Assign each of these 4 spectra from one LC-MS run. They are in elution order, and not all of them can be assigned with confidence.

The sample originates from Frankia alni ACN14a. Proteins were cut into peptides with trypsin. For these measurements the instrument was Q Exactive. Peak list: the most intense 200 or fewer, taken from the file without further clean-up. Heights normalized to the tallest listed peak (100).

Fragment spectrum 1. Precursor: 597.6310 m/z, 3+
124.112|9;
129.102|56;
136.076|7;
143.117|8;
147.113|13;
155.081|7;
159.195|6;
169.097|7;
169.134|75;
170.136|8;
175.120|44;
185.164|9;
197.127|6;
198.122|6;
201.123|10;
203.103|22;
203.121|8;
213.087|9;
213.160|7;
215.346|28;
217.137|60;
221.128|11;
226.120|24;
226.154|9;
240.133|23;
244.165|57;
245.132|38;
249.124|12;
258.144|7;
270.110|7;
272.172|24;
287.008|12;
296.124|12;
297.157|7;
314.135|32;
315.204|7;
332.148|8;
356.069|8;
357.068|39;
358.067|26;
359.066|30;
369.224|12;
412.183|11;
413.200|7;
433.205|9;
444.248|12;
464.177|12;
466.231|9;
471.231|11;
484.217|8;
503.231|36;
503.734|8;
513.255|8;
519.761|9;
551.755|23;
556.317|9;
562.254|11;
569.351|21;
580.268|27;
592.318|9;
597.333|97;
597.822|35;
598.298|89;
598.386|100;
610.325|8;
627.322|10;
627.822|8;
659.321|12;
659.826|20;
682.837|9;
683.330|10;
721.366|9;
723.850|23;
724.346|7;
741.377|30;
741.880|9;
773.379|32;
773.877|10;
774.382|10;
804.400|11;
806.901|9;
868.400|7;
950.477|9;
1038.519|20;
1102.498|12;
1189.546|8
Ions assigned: -
Best candidate: none found

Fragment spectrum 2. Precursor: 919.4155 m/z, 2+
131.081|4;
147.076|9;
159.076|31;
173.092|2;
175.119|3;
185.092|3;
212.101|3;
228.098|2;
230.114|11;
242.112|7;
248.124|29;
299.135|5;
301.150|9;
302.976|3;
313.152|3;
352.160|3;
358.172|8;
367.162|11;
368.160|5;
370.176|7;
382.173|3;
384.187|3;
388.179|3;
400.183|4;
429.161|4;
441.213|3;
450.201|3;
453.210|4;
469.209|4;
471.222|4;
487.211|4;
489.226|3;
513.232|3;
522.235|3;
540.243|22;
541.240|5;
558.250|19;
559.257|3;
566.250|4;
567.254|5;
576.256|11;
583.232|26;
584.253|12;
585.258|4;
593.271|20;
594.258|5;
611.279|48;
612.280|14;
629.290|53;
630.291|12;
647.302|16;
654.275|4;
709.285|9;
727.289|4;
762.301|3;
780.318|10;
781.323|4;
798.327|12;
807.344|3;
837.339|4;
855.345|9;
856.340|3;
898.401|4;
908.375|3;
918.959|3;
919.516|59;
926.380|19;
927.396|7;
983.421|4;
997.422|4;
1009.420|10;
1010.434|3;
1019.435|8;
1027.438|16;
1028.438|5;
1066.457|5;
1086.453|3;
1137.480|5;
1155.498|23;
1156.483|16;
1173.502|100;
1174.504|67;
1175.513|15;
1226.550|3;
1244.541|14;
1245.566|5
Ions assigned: -
Best candidate: not identified

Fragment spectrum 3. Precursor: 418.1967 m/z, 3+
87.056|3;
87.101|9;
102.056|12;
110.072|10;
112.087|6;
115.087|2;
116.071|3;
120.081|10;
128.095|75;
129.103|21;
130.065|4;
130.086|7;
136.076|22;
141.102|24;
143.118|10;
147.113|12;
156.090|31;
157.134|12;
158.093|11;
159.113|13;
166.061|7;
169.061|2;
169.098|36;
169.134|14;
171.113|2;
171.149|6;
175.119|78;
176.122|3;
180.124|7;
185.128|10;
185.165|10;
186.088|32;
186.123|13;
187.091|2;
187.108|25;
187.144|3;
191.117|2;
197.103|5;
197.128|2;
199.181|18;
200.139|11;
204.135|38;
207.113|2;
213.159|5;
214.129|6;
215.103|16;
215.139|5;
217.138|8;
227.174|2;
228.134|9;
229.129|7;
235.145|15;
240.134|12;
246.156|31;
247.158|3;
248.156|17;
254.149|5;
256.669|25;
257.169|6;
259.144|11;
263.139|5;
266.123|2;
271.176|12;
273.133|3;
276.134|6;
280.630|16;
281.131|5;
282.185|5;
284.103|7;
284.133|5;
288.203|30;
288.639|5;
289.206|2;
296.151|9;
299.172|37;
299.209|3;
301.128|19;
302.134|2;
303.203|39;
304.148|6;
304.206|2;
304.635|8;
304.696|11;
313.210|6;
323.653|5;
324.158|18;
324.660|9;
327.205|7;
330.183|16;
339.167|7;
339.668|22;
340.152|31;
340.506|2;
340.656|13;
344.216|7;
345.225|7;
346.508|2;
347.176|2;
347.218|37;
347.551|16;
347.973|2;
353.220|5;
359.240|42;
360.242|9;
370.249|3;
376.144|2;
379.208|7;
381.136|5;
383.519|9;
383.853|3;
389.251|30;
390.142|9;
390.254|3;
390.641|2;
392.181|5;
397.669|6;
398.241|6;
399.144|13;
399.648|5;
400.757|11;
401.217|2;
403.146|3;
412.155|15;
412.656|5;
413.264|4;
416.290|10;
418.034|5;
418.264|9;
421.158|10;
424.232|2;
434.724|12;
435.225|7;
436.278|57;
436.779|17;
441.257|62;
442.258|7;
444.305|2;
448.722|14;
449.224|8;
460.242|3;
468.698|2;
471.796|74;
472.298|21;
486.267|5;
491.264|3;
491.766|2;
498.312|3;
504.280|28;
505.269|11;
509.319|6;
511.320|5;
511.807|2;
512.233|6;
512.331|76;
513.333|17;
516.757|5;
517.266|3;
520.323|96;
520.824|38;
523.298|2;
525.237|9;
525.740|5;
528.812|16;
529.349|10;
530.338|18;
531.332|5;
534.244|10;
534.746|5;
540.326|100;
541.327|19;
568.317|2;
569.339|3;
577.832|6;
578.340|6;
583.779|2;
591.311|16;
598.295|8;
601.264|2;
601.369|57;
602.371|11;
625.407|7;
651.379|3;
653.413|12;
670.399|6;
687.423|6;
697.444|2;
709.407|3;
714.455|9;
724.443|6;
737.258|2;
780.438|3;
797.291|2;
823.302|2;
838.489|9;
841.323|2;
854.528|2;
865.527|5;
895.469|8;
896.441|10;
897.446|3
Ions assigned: -
Best candidate: unidentified
A peptide near this m/z would explain some peaks: GRLNVLANIVGK, 3+, precursor 418.60. Ions: 147.113 [y1], 204.135 [y2], 214.129 [b2], 303.203 [y3], 416.290 [y4], 441.257 [b4], 540.326 [b5], 601.369 [y6], 653.413 [b6], 714.455 [y7], 724.443 [b7], 838.489 [b8]

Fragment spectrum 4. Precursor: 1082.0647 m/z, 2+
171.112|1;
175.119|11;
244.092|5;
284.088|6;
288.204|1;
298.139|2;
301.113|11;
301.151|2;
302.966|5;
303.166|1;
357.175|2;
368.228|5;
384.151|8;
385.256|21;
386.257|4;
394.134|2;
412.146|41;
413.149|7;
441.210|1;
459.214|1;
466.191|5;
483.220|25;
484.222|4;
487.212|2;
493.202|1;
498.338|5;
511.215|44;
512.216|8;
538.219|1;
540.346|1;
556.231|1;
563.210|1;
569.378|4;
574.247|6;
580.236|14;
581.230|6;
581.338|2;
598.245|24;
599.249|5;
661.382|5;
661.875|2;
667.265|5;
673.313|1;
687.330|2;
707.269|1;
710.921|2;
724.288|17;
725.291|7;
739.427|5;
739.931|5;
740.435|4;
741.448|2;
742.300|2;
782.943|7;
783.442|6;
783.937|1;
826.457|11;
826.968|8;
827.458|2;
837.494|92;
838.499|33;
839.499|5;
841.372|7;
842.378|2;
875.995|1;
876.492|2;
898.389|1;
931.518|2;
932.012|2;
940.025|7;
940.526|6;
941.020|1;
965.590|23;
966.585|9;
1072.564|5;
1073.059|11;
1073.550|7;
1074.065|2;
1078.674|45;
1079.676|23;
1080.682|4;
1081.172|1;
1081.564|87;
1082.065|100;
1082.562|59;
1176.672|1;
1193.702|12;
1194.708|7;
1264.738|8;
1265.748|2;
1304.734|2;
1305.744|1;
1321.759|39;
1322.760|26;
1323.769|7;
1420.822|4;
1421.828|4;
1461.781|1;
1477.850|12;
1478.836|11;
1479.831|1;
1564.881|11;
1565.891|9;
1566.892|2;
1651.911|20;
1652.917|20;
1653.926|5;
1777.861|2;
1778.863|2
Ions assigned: -
Best candidate: not identified